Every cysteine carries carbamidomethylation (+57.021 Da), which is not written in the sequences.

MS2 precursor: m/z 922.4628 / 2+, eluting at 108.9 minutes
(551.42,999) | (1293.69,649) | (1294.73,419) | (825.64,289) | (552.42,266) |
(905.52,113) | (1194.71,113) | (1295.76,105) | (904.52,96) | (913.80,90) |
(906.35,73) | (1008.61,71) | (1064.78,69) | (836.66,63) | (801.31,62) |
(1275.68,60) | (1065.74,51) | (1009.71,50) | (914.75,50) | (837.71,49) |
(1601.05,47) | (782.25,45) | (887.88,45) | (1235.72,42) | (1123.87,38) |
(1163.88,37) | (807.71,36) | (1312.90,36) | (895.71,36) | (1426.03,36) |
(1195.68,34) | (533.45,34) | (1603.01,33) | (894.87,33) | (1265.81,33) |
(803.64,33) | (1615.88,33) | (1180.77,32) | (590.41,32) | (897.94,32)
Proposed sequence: VYCEEVDIDAVPPLPK, very strong, 99%
Mods: only the fixed ones; Molecular formula: C83H130N18O27S; Explained intensity: 68%; Cleavages seen: 7 of 15; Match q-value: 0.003; Measured neutral mass: 1842.911 Da; Termini: one end was not made by the enzyme; Order taken from the database: V1-E4, D7-I8, D9-A10, P12-L14, P15-K16
What each peak is:
m/z 551.42: y(5)
m/z 552.42: b(4)
m/z 836.66: y(8)
m/z 913.80: p-H2O++
m/z 1008.61: b(8)
m/z 1009.71: b(8) isotope
m/z 1064.78: y(10)
m/z 1065.74: y(10) isotope
m/z 1163.88: y(11)
m/z 1194.71: b(10)
m/z 1195.68: b(10) isotope
m/z 1265.81: a(11)
m/z 1275.68: b(11)-H2O
m/z 1293.69: b(11)
m/z 1294.73: b(11) isotope
m/z 1601.05: b(14)

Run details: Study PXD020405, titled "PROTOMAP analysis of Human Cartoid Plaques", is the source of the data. Organism(s): Homo sapiens. Sample details: material: carotid atherosclerotic plaque tissue; clinical group: carotid atherosclerosis; method: SDS-PAGE in-gel tryptic digest, label-free LC-MS/MS; fraction: gel band 14. Protease for the digest: trypsin. Which fragmentation method? CID. Fragment m/z values are accurate only to about 0.5.